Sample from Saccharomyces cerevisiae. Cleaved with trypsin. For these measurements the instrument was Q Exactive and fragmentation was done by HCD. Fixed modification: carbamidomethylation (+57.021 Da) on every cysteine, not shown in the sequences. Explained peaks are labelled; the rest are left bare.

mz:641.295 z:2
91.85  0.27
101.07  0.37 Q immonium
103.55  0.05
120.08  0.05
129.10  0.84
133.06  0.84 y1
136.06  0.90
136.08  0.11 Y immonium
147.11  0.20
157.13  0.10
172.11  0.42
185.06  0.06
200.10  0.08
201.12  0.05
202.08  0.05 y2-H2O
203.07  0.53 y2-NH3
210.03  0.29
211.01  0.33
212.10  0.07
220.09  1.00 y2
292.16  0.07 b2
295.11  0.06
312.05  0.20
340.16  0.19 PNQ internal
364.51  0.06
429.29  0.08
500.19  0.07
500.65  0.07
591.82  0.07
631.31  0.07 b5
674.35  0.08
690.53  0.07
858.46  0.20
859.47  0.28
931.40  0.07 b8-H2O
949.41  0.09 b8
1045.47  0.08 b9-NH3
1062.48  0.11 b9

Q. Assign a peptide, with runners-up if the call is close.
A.
1. KYPNQCGTISN (0.99)

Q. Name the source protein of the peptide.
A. Glucan 1,3-beta-glucosidase I/II (EXG1, P23776), residues 438 to 448.

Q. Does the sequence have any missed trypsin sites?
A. n = 1; after K1.

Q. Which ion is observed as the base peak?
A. m/z 220.09: y2, the last 2 residues (SN), charge 1+.

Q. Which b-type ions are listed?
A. b2, b5, b8 and b9.